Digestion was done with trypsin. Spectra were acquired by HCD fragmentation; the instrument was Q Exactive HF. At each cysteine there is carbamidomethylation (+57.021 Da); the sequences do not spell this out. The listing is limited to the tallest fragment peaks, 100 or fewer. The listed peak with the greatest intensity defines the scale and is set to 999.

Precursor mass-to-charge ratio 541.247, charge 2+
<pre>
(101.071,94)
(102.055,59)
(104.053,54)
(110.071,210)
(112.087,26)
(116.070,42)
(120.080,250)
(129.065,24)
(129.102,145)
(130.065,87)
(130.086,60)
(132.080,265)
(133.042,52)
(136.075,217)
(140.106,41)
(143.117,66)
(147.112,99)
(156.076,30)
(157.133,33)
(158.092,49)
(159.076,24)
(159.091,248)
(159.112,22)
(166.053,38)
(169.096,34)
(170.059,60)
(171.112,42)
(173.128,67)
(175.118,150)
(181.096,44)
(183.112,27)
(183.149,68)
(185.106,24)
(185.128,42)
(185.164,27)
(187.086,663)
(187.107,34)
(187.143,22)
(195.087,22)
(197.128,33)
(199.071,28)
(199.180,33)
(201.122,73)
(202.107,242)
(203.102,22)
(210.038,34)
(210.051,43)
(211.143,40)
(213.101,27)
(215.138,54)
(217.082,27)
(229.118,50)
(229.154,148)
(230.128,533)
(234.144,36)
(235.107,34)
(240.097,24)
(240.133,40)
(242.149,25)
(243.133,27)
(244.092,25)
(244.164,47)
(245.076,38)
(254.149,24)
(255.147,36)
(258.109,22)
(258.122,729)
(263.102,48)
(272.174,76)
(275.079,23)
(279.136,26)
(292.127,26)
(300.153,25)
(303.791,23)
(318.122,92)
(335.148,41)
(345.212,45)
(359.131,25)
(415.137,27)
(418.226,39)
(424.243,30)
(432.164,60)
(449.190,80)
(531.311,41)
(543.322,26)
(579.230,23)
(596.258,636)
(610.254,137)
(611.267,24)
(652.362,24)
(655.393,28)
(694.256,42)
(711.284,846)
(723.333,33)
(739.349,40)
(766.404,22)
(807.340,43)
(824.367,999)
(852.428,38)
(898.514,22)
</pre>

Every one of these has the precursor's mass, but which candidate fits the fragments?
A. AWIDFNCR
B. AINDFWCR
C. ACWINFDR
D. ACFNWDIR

Select A (AWIDFNCR).

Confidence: confident, 99%
Peak labels: 112.087 immonium R-17 | 120.080 immonium F | 133.042 immonium C(cam) | 158.092 y1-17 | 159.091 immonium W | 175.118 y1 | 201.122 ID-28 internal | 229.118 ID internal | 230.128 a2 | 235.107 DF-28 internal | 258.122 b2 | 263.102 DF internal | 275.079 NC internal | 318.122 y2-17 | 335.148 y2 | 432.164 y3-17 | 449.190 y3 | 579.230 y4-17 | 596.258 y4 | 694.256 y5-17 | 711.284 y5 | 807.340 y6-17 | 824.367 y6